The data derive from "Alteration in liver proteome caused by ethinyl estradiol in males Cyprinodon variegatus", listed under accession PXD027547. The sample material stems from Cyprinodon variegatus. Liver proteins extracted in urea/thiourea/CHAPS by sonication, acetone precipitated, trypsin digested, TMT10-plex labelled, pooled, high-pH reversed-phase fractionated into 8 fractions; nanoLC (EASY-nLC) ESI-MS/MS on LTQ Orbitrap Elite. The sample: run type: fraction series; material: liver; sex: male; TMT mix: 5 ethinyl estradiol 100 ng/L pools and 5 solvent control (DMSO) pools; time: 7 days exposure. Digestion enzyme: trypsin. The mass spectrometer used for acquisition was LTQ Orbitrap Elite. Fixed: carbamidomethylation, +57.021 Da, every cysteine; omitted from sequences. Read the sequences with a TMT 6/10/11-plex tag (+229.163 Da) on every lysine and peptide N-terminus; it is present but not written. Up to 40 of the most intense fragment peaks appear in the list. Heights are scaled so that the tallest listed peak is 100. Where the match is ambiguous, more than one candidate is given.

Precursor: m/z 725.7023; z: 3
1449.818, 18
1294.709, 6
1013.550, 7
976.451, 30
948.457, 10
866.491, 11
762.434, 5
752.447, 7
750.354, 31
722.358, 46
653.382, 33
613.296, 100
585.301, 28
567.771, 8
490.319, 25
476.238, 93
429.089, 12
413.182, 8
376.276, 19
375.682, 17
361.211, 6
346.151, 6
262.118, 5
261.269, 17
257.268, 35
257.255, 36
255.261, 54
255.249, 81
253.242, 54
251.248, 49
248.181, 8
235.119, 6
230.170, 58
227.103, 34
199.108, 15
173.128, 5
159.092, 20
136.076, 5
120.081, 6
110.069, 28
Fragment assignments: b3 613.296, b2 476.238, whole tag 230.170, a4 722.358, internal PE 227.103, y3 653.382, b4 750.354, b6 976.451, a3 585.301, y2 490.319, Imm-W 159.092, y1 376.276, b4^2+ 375.682, internal PE-CO 199.108, y5 866.491, a6 948.457, internal PEW 413.182, y4 752.447, Imm-F 120.081, internal HP 235.119, b1 361.211, Imm-Y 136.076, internal FN 262.118
Shortlist:
1) MDHHPEWFNVYNK, high
Mods: only the fixed ones | Formula: C95[13C]8H145N23[15N]2O25S | Precursor error: +3.6 ppm | Share of listed intensity explained: 59% | Bonds covered: 10 of 12 | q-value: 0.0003 | Protein's organism: Cyprinodon variegatus | Neutral mass: 2174.085 Da